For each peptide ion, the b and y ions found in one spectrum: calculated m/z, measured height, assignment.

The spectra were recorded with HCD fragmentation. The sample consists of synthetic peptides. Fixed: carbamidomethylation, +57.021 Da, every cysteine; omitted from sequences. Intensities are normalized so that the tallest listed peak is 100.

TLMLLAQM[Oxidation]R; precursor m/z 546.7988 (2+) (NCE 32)
1) 175.1190   8 <y1>
2) 215.1390   100 <b2>
3) 317.6707   5 <y5^2>
4) 322.1544   6 <y2>
5) 346.1795   35 <b3>
6) 450.2129   13 <y3>
7) 459.2636   10 <b4>
8) 521.2501   51 <y4>
9) 634.3341   66 <y5>
10) 747.4182   44 <y6>
11) 878.4587   53 <y7>
12) 991.5427   4 <y8>

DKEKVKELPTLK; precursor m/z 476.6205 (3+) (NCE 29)
1) 147.1128   79 <y1>
2) 229.6523   13 <y4^2>
3) 244.1292   18 <b2>
4) 260.1969   18 <y2>
5) 300.6712   5 <b5^2>
6) 361.2445   8 <y3>
7) 364.7187   29 <b6^2>
8) 373.1718   13 <b3>
9) 414.7631   16 <y7^2>
10) 429.2400   13 <b7^2>
11) 458.2973   74 <y4>
12) 464.2973   8 <y8^2>
13) 485.7820   42 <b8^2>
14) 501.2667   11 <b4>
15) 528.3448   18 <y9^2>
16) 534.3084   5 <b9^2>
17) 571.3813   21 <y5>
18) 584.8323   34 <b10^2>
19) 592.8661   100 <y10^2>
20) 600.3351   18 <b5>
21) 641.3743   37 <b11^2>
22) 656.9136   5 <y11^2>
23) 700.4240   37 <y6>
24) 728.4301   3 <b6>
25) 828.5189   8 <y7>
26) 927.5873   3 <y8>
27) 970.5568   8 <b8>

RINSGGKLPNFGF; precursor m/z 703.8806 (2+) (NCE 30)
1) 166.0863   6 <y1>
2) 223.1077   4 <y2>
3) 270.1924   2 <b2>
4) 357.2063   1 <b7^2>
5) 370.1761   10 <y3>
6) 384.2354   5 <b3>
7) 413.7483   7 <b8^2>
8) 440.2398   2 <y8^2>
9) 462.2747   10 <b9^2>
10) 471.2674   3 <b4>
11) 484.2191   3 <y4>
12) 519.2961   21 <b10^2>
13) 528.2889   6 <b5>
14) 581.2719   84 <y5>
15) 585.3104   8 <b6>
16) 592.8304   42 <b11^2>
17) 621.3411   19 <b12^2>
18) 694.3559   13 <y6>
19) 713.4053   31 <b7>
20) 822.4509   1 <y7>
21) 826.4894   100 <b8>
22) 923.5421   3 <b9>
23) 1037.5851   6 <b10>

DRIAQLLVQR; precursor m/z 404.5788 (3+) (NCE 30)
1) 175.1190   21 <y1>
2) 201.6266   2 <y3^2>
3) 258.1686   2 <y4^2>
4) 272.1353   6 <b2>
5) 292.6612   7 <b5^2>
6) 303.1775   26 <y2>
7) 349.2032   2 <b6^2>
8) 385.2194   15 <b3>
9) 402.2459   100 <y3>
10) 456.2565   29 <b4>
11) 515.3300   59 <y4>
12) 584.3151   67 <b5>
13) 628.4141   23 <y5>
14) 697.3992   35 <b6>
15) 810.4832   4 <b7>

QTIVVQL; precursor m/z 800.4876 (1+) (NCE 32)
1) 230.1135   65 <b2>
2) 260.1605   24 <y2>
3) 343.1976   100 <b3>
4) 359.2289   14 <y3>
5) 442.2660   93 <b4>
6) 541.3344   14 <b5>
7) 669.3930   10 <b6>

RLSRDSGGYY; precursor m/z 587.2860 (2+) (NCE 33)
1) 182.0812   31 <y1>
2) 314.6799   100 <b5^2>
3) 345.1445   13 <y2>
4) 358.1959   4 <b6^2>
5) 386.7067   4 <b7^2>
6) 415.2174   20 <b8^2>
7) 496.7491   25 <b9^2>
8) 546.2195   3 <y5>
9) 628.3525   11 <b5>
10) 829.4275   7 <b8>
11) 992.4908   2 <b9>
12) 1017.4636   2 <y9>

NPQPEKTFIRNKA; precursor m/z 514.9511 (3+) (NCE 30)
1) 212.1030   4 <b2>
2) 340.1616   13 <b3>
3) 374.7269   3 <y6^2>
4) 425.2507   3 <y7^2>
5) 488.2939   5 <y4>
6) 489.2982   7 <y8^2>
7) 553.8195   2 <y9^2>
8) 601.3780   5 <y5>
9) 602.3458   100 <y10^2>
10) 666.3751   7 <y11^2>
11) 714.9016   14 <y12^2>
12) 748.4464   6 <y6>
13) 849.4941   8 <y7>
14) 977.5891   2 <y8>
15) 1203.6844   2 <y10>

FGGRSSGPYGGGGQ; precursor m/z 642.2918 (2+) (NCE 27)
1) 147.0764   100 <y1>
2) 204.0979   40 <y2>
3) 261.1194   17 <y3>
4) 318.1408   21 <y4>
5) 375.1623   43 <y5>
6) 505.2518   6 <b5>
7) 538.2256   7 <y6>
8) 540.7465   9 <b12^2>
9) 569.2573   15 <b13^2>
10) 592.2838   9 <b6>
11) 635.2784   9 <y7>
12) 649.3052   8 <b7>
13) 692.2998   11 <y8>
14) 909.4213   44 <b9>
15) 966.4428   17 <b10>
16) 1023.4643   16 <b11>
17) 1080.4857   19 <b12>
18) 1137.5072   27 <b13>

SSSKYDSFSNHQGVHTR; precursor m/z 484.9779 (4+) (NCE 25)
1) 175.0713   23 <b2>
2) 175.1190   2 <y1>
3) 207.1164   12 <y3^2>
4) 276.1666   9 <y2>
5) 278.8158   2 <y7^3>
6) 285.1613   2 <y5^2>
7) 316.8301   4 <y8^3>
8) 334.6479   4 <b6^2>
9) 345.8408   13 <y9^3>
10) 349.1906   3 <y6^2>
11) 378.1639   2 <b7^2>
12) 390.1983   3 <b4>
13) 394.8636   13 <y10^3>
14) 413.2256   18 <y3>
15) 417.7201   29 <y7^2>
16) 423.8743   25 <y11^3>
17) 456.8654   2 <b12^3>
18) 462.2166   5 <y12^3>
19) 474.7415   29 <y8^2>
20) 475.8725   3 <b13^3>
21) 495.2142   3 <b9^2>
22) 516.5710   8 <y13^3>
23) 518.2576   100 <y9^2>
24) 553.2617   5 <b5>
25) 554.5816   4 <b15^3>
26) 559.2693   12 <y14^3>
27) 569.3154   21 <y5>
28) 588.2800   86 <y15^3>
29) 591.7917   27 <y10^2>
30) 617.2907   73 <y16^3>
31) 620.7651   2 <b11^2>
32) 635.3078   29 <y11^2>
33) 668.2886   14 <b6>
34) 692.8213   17 <y12^2>
35) 697.3740   11 <y6>
36) 713.3051   11 <b13^2>
37) 755.3206   30 <b7>
38) 762.8393   6 <b14^2>
39) 774.3529   33 <y13^2>
40) 834.4329   2 <y7>
41) 902.3890   6 <b8>
42) 1103.4640   1 <b10>

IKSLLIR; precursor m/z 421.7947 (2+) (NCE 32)
1) 175.1190   28 <y1>
2) 242.1863   5 <b2>
3) 288.2030   4 <y2>
4) 329.2183   3 <b3>
5) 365.2527   9 <y6^2>
6) 401.2871   7 <y3>
7) 514.3712   12 <y4>
8) 601.4032   100 <y5>
9) 729.4981   20 <y6>